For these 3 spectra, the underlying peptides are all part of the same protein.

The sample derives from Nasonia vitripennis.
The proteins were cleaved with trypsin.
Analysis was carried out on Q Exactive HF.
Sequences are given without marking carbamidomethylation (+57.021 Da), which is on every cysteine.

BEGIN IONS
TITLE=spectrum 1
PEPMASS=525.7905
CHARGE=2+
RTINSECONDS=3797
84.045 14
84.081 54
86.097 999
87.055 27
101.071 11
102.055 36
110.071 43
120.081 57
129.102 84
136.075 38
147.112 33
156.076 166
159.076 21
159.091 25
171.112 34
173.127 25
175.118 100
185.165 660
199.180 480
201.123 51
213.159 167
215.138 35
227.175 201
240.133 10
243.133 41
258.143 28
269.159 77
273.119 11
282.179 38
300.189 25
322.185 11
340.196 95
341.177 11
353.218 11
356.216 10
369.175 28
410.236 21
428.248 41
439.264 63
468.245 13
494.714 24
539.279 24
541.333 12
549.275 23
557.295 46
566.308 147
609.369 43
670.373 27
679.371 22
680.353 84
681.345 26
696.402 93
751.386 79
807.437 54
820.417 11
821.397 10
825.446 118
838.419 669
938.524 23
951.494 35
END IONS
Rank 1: VISANPFFR
Confidence in the match: 0.99
Labelled peaks: {"imm(L/I)": 86.10, "imm(N)": 87.06, "imm(F)": 120.08, "internal SA": 159.08, "internal IS-CO": 173.13, "y1": 175.12, "a2": 185.17, "internal IS": 201.12, "b2": 213.16, "internal SAN": 273.12, "b3-H2O": 282.18, "b3": 300.19, "y2": 322.19, "b4-H2O": 353.22, "b5-NH3": 468.25, "y4-NH3": 549.28, "y4": 566.31, "y5": 680.35, "y6": 751.39, "y7-NH3": 821.40, "y7": 838.42, "y8": 951.49}
Probable co-eluting peptide: LLESGLVAIH, 2+, precursor 526.31. Ions: y1 156.08, b2 227.18, y2 269.16, y3 340.20, b3 356.22, y4 439.26, y6 609.37, y7 696.40, y8 825.45, y9 938.52

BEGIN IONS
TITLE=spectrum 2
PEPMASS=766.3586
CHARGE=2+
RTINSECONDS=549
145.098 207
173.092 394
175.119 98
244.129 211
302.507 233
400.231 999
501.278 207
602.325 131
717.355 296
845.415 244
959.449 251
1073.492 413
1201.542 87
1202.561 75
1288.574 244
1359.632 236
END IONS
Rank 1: TAASQNNQDTTPQR
Confidence in the match: 0.99
Labelled peaks: {"a2": 145.10, "b2": 173.09, "y1": 175.12, "b3": 244.13, "y3": 400.23, "y4": 501.28, "y5": 602.33, "y6": 717.36, "y7": 845.42, "y8": 959.45, "y9": 1073.49, "y10": 1201.54, "y11": 1288.57, "y12": 1359.63}

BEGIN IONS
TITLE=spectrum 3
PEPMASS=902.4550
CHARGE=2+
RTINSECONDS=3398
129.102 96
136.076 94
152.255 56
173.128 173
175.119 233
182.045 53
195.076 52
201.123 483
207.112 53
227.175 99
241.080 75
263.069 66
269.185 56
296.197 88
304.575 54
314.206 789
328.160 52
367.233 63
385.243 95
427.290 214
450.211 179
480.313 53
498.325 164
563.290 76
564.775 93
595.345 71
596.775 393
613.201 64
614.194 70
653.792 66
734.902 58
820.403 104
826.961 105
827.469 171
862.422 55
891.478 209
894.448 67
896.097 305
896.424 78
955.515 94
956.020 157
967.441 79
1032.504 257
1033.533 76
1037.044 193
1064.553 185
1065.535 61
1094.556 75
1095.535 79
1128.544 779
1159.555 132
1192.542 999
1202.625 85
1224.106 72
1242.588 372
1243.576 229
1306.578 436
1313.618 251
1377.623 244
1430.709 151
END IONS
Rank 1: SLLLANPQM[Oxidation]QELM[Oxidation]QR
Confidence in the match: 0.99
Labelled peaks: {"a2": 173.13, "y1": 175.12, "b2": 201.12, "internal LL": 227.18, "b3-H2O": 296.20, "b3": 314.21, "b4": 427.29, "y3": 450.21, "b5-H2O": 480.31, "b5": 498.33, "y4": 563.29, "y9-CH4SO 2+": 564.78, "b6-NH3": 595.35, "y9 2+": 596.78, "y10 2+": 653.79, "y6": 820.40, "y7": 967.44, "b10-H2O": 1094.56, "b10-NH3": 1095.54, "y9-CH4SO": 1128.54, "y9": 1192.54, "y10-CH4SO": 1242.59, "y10": 1306.58, "y11-CH4SO": 1313.62, "y11": 1377.62}

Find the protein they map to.
Ubiquilin-like protein (100114641, A0A7M7HEF8).

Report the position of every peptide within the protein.
TAASQNNQDTTPQR (85-98), SLLLANPQMQELMQR (168-182), VISANPFFR (353-361).

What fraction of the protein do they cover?
38 of 532 amino acid residues (7%).